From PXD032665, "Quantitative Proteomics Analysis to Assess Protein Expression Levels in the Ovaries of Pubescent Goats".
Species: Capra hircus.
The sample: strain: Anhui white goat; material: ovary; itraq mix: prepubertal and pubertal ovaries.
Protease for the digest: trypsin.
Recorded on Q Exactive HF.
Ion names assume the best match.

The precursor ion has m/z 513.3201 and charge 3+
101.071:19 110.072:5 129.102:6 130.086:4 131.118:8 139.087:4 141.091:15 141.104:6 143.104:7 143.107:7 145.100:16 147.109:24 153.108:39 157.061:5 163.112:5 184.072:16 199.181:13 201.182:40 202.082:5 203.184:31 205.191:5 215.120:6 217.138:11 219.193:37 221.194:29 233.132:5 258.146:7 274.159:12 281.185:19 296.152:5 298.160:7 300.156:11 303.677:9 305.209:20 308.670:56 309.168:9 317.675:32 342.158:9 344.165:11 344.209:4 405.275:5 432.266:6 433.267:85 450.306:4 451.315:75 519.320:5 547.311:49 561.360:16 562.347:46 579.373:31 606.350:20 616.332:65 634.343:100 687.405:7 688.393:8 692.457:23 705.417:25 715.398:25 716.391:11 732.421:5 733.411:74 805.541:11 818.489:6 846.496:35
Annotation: 101.071: Imm-Q; 184.072: internal NS-18; 202.082: internal NS; 305.209: cleaved tag; 405.275: a1; 433.267: b1; 451.315: y1; 519.320: a2; 547.311: b2; 561.360: y2-18; 562.347: y2-17; 579.373: y2; 606.350: a3; 616.332: b3-18; 634.343: b3; 692.457: y3; 705.417: a4; 715.398: b4-18; 733.411: b4; 805.541: y4; 846.496: b5
Peptide matches:
  (+304.21)-QNSVLLQK(+304.21) (prob. 0.99)
Modified residues: an iTRAQ 8-plex tag on the N-terminus and an iTRAQ 8-plex tag on K8; Theoretical neutral mass: 1536.9449 Da